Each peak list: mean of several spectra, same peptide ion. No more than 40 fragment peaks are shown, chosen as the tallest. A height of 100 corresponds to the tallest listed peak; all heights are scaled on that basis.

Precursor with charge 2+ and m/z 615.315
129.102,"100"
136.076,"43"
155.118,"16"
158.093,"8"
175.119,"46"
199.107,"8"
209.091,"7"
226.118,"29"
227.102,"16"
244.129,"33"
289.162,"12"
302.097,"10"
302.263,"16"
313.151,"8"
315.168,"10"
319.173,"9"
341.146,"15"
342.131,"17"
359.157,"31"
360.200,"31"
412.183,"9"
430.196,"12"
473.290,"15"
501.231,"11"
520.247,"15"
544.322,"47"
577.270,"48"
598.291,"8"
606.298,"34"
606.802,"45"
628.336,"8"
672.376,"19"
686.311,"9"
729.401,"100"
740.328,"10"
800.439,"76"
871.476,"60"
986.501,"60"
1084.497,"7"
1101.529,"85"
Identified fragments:
175.12: y1 +R
289.16: y2 +N
360.20: y3 +A
544.32: y5 +AI
672.38: y6 +Q
729.40: y7 +G
800.44: y8 +A
871.48: y9 +A
986.50: y10 +D
1101.53: y11 +D
244.13: b2 +KD
359.16: b3 +D
430.20: b4 +A
501.23: b5 +A
686.31: b7 +GQ
158.09: y1-NH3
1084.50: y11-NH3
226.12: b2-H2O
227.10: b2-NH3
341.15: b3-H2O
342.13: b3-NH3
412.18: b4-H2O
740.33: b8-NH3
606.80: prec-NH3 2+
302.10: int. DDA
Best candidate: KDDAAGQAIANR [secure, 99%]
Elemental formula: C49H84N18O19
Theoretical neutral mass: 1228.6160 Da
Matched intensity: 70%
Stretches of unproven order: A8-I9

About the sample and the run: Source organism: Escherichia coli. Frag. method: HCD.